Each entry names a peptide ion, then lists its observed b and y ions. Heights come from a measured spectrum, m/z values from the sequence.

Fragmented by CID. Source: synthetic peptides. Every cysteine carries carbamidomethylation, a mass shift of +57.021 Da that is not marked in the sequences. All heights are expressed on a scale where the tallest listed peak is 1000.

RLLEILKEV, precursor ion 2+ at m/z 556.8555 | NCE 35
995.6248 / 9 "b8", 956.6027 / 5 "y8", 866.5822 / 521 "b7"
843.5186 / 3 "y7", 738.4872 / 861 "b6", 730.4345 / 9 "y6"
625.4032 / 207 "b5", 601.3920 / 38 "y5", 512.3191 / 157 "b4"
498.3160 / 1000 "b8++", 488.3079 / 65 "y4", 433.7947 / 41 "b7++"
422.2629 / 14 "y7++", 383.2765 / 35 "b3", 375.2238 / 157 "y3"
313.2052 / 21 "b5++", 301.1996 / 2 "y5++", 270.1924 / 90 "b2"
247.1288 / 39 "y2"

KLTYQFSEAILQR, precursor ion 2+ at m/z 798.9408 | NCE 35
1468.7794 / 204 "y12", 1422.7627 / 66 "b12", 1355.6954 / 604 "y11"
1294.7042 / 84 "b11", 1254.6477 / 414 "y10", 1181.6201 / 200 "b10"
1091.5844 / 576 "y9", 1068.5360 / 84 "b9", 997.4989 / 123 "b8"
963.5258 / 1000 "y8", 868.4564 / 47 "b7", 816.4574 / 628 "y7"
781.4243 / 469 "b6", 734.8934 / 63 "y12++", 729.4254 / 195 "y6"
678.3513 / 10 "y11++", 647.8557 / 6 "b11++", 634.3559 / 74 "b5"
627.8275 / 20 "y10++", 600.3828 / 367 "y5", 591.3137 / 12 "b10++"
546.2958 / 20 "y9++", 534.7717 / 6 "b9++", 529.3456 / 169 "y4"
506.2973 / 86 "b4", 499.2531 / 11 "b8++", 482.2665 / 5 "y8++"
416.2616 / 233 "y3", 391.2158 / 4 "b6++", 365.2163 / 6 "y6++"
343.2340 / 42 "b3", 303.1775 / 57 "y2", 242.1863 / 49 "b2"

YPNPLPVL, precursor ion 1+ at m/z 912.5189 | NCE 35
781.4243 / 324 "b7", 749.4556 / 73 "y7", 682.3559 / 32 "b6"
652.4028 / 157 "y6", 585.3031 / 1000 "b5", 538.3599 / 382 "y5"
472.2191 / 40 "b4", 441.3072 / 48 "y4", 375.1663 / 79 "b3"
328.2231 / 302 "y3", 261.1234 / 19 "b2"

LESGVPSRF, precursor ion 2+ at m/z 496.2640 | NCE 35
878.4366 / 12 "y8", 826.4418 / 14 "b8", 749.3940 / 544 "y7"
670.3406 / 2 "b7", 662.3621 / 68 "y6", 605.3406 / 30 "y5"
583.3086 / 8 "b6", 506.2722 / 1000 "y4", 486.2558 / 493 "b5"
413.7245 / 38 "b8++", 409.2194 / 11 "y3", 387.1874 / 18 "b4"
375.2007 / 11 "y7++", 330.1660 / 55 "b3", 322.1874 / 9 "y2"
303.1739 / 1 "y5++", 243.1339 / 259 "b2", 166.0863 / 15 "y1"